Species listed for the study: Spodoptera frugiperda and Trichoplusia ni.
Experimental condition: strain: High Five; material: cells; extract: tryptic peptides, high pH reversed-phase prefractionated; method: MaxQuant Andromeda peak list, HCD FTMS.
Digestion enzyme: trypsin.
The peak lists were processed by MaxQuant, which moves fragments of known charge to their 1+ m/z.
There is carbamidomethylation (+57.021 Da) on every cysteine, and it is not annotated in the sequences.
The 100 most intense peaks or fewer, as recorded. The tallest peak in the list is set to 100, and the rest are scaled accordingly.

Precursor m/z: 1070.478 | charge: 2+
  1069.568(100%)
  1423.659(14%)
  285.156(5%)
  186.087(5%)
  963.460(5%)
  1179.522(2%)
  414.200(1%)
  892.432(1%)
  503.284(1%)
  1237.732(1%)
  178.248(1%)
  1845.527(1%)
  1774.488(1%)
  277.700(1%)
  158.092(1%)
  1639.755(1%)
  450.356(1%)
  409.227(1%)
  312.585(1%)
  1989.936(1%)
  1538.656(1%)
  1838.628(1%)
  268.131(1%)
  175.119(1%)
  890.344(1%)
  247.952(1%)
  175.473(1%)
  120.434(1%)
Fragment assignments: 503.284 = y(4); 892.432 = y(7); 963.460 = y(8); 1179.522 = y(10); 1423.659 = y(12); 1538.656 = y(13); 1639.755 = y(14); 186.087 = b(2); 285.156 = b(3); 414.200 = b(4); 268.131 = b(3)-NH3; 158.092 = a(2)
Proposed peptides:
1. NAVESTDPFSEACTQNLEK, firm
PTMs: only the fixed ones; Explained intensity: 25%; Backbone bonds with an ion: 10 of 18; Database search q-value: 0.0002; Protein's organism: Trichoplusia ni